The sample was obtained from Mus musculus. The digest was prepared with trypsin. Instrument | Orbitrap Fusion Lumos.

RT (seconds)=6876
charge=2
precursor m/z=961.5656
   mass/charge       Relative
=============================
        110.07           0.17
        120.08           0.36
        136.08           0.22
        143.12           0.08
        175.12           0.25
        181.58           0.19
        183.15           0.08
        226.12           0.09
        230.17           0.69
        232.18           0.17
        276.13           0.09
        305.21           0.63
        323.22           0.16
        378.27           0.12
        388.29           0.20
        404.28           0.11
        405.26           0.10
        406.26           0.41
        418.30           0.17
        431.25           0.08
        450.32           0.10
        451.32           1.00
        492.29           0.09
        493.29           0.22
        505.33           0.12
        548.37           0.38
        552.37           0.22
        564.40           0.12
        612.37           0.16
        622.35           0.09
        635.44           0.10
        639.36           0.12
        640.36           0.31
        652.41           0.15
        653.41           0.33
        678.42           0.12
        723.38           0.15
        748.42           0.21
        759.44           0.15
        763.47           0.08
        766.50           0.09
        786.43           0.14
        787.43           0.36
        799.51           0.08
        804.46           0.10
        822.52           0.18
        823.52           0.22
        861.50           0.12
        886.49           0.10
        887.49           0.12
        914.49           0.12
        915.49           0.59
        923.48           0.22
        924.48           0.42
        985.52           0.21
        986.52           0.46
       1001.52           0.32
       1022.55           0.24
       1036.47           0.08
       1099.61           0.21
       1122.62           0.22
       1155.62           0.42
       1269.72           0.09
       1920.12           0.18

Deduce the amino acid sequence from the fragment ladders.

The precursor at m/z 961.5656 with charge 2+ has a neutral mass of 1921.117 Da.

y-ion series, C-terminus onward, starting at 19.018 (water plus a proton):
y1 451.32: +432.30 = K(+304.21)
y2 552.37: +101.05 = T
y3 653.41: +101.04 = T
y4 766.50: +113.09 = L/I
y5 823.52: +57.02 = G
Subtract the last y ion from the whole peptide (MH+): 1098.60 = residues not identified by this step

b series, read from the N-terminus, beginning at a proton (1.007):
b1 406.26: +405.25 = T with the terminal +304.21
b2 493.29: +87.03 = S
b3 640.36: +147.07 = F
b4 787.43: +147.07 = F
b5 915.49: +128.06 = Q
b6 986.52: +71.03 = A
b7 1099.61: +113.09 = L/I
b9 1269.72: +170.11 = a gap that may be A + V, or G + L/I (this step gives no order)
(MH+ - H2O) less the final b ion: 634.39 = residues not identified by this step

(+304.21)-TSFFQALGITTK(+304.21), calculated mass 1921.117 Da, is the peptide that was matched. The ladders do not distinguish L from I.

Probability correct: 99%
Fragment assignments:
y(1) +K(+304.21) 451.32
y(2) +T 552.37
y(3) +T 653.41
y(4) +I 766.50
y(5) +G 823.52
b(1) +(+304.21)-T 406.26
b(2) +S 493.29
b(3) +F 640.36
b(4) +F 787.43
b(5) +Q 915.49
b(6) +A 986.52
b(7) +L 1099.61
b(9) +GI 1269.72
b(3)-H2O 622.35
a(1) 378.27
a(3) 612.37
a(4) 759.44
a(5) 887.49
imm F 120.08
intact tag 305.21